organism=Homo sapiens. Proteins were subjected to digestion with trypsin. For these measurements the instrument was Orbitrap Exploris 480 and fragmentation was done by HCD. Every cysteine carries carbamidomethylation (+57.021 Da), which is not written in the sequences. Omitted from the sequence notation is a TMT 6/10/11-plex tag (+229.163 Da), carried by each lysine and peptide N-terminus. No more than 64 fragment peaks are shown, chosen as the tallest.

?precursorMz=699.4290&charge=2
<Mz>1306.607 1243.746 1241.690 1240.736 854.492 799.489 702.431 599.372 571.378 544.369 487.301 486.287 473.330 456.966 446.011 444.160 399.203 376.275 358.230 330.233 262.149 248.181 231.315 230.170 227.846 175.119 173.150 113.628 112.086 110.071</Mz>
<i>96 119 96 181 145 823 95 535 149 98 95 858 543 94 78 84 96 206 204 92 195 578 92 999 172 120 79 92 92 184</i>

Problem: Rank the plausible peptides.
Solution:
#1 QQLPGTAPK (prob. 0.99)

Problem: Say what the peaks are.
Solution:
whole tag: 230.170
a1: 330.233
b1: 358.230
y1: 376.275
y2: 473.330
b2: 486.287
y3: 544.369
a3: 571.378
b3: 599.372
y5: 702.431
y6: 799.489
b6: 854.492

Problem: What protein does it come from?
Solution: Immunoglobulin lambda variable 1-40 (IGLV1-40, P01703), residues 58 to 66; it is shared, with other genes numbering 4.

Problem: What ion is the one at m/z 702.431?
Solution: m/z 702.431 is identified as y5, representing the last 5 residues (GTAPK), charge 1+.

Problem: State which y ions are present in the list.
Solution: y1, y2, y3, y5 and y6.